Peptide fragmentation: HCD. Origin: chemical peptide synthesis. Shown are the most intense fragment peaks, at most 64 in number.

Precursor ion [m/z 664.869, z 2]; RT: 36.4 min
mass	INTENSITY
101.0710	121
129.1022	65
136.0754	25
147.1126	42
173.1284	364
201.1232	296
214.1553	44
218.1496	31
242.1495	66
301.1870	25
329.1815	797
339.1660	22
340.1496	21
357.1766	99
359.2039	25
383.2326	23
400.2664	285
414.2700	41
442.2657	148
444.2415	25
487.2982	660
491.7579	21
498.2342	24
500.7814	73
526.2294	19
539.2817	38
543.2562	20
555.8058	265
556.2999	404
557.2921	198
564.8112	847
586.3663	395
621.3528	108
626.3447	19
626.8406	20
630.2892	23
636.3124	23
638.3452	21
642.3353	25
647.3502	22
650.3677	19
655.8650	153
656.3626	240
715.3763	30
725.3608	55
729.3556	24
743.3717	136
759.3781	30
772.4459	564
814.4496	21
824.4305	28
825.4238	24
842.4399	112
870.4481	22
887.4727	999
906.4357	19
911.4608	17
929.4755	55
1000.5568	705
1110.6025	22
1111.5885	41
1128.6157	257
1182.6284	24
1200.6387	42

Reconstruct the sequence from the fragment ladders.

The precursor is at m/z 664.869, its charge is 2+, and its neutral mass is 1327.723 Da.

y ladder, starting at 19.018 for water plus a proton, read from the C-terminus:
y1 147.1126: +128.0948 = K
y3 400.2664: +253.1538 = possibly P + R (order not shown)
y4 487.2982: +87.0318 = S
y5 586.3663: +99.0681 = V
y6 772.4459: +186.0796 = W
y7 887.4727: +115.0268 = D
y8 1000.5568: +113.0841 = L/I
y9 1128.6157: +128.0589 = Q
MH+ minus the last y ion: 200.12 = possibly L/I + S, or T + V (order not shown)

b ladder from the N-terminus, baseline proton = 1.007:
b2 201.1232: +200.1159 = possibly L/I + S, or T + V (order not shown)
b3 329.1815: +128.0583 = Q
b4 442.2657: +113.0842 = L/I
b5 557.2921: +115.0264 = D
b6 743.3717: +186.0796 = W
b7 842.4399: +99.0682 = V
b8 929.4755: +87.0356 = S
b10 1182.6284: +253.1529 = possibly P + R (order not shown)
Last b -> MH+ - H2O (whole peptide): 128.09 = K

Reading, N- to C-terminus: [200.1159]QLDWVS[253.1529]K (unresolved stretches are given as masses). I and L are not distinguished.

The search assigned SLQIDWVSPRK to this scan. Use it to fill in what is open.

SL weighs 200.116, for the gap of 200.1159.
PR weighs 253.154, for the gap of 253.1529.
Total: 1327.725 Da calculated, 1327.723 Da from the precursor.

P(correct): 0.99
Ion assignments: imm Q = 101.0710 | y1-H2O = 129.1022 | y1 = 147.1126 | a2 = 173.1284 | b2 = 201.1232 | int LQ-CO = 214.1553 | int LQ = 242.1495 | a3 = 301.1870 | b3 = 329.1815 | int QID = 357.1766 | y3 = 400.2664 | a4 = 414.2700 | b4 = 442.2657 | y7²⁺ = 444.2415 | y4 = 487.2982 | y8²⁺ = 500.7814 | b5-H2O = 539.2817 | int QIDW = 543.2562 | y9-H2O²⁺ = 555.8058 | y9-NH3²⁺ = 556.2999 | b5 = 557.2921 | y9²⁺ = 564.8112 | y5 = 586.3663 | y10²⁺ = 621.3528 | parent-H2O²⁺ = 655.8650 | parent-NH3²⁺ = 656.3626 | a6 = 715.3763 | b6-H2O = 725.3608 | b6 = 743.3717 | y6 = 772.4459 | a7 = 814.4496 | b7-H2O = 824.4305 | b7 = 842.4399 | y7-NH3 = 870.4481 | y7 = 887.4727 | b8-H2O = 911.4608 | b8 = 929.4755 | y8 = 1000.5568 | y9-H2O = 1110.6025 | y9-NH3 = 1111.5885 | y9 = 1128.6157 | b10 = 1182.6284